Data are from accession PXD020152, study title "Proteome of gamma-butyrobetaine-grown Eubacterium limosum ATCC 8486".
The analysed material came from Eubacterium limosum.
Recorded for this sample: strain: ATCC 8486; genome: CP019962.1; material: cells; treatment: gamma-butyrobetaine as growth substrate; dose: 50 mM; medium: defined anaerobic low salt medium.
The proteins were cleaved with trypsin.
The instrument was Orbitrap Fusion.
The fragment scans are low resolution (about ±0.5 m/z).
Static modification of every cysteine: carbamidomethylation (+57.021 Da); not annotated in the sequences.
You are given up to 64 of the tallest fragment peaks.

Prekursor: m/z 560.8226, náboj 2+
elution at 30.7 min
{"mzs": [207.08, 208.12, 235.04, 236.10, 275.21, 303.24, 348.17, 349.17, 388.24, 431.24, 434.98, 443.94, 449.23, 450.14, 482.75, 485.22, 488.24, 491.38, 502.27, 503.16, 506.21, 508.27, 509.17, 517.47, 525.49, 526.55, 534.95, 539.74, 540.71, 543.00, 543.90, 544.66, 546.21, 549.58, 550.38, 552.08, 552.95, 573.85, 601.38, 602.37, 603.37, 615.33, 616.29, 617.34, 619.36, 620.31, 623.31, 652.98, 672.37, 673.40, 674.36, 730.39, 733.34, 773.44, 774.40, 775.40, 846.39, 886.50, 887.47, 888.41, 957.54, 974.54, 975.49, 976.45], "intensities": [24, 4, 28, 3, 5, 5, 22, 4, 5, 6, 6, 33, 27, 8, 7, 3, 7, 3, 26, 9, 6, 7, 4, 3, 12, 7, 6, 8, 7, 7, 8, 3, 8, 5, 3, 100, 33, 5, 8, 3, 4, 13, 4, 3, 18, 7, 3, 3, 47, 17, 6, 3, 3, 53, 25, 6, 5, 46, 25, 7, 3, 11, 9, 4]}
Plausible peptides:
1) SFLTGINLQK - high, 99%
Chemical formula: C51H85N13O15 | Monoisotopic mass: 1119.6288 Da | Share of listed intensity explained: 76% | Bond coverage: 8 of 9 | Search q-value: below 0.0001 | Measured neutral mass: 1119.631 Da | Order not shown by the fragments: S1-F2
Identified fragments: 207.08 -> a2, 235.04 -> b2, 275.21 -> y2, 348.17 -> b3, 388.24 -> y3, 431.24 -> b4-H2O, 443.94 -> y8++, 449.23 -> b4, 450.14 -> b4 isotope, 485.22 -> y4-NH3, 488.24 -> b5-H2O, 502.27 -> y4, 503.16 -> y4 isotope, 506.21 -> b5, 552.08 -> p-H2O++, 601.38 -> b6-H2O, 602.37 -> b6-H2O isotope, 615.33 -> y5, 616.29 -> y5 isotope, 619.36 -> b6, 620.31 -> b6 isotope, 672.37 -> y6, 673.40 -> y6 isotope, 733.34 -> b7, 773.44 -> y7, 774.40 -> y7 isotope, 846.39 -> b8, 886.50 -> y8, 887.47 -> y8 isotope, 957.54 -> b9-NH3, 974.54 -> b9, 975.49 -> b9 isotope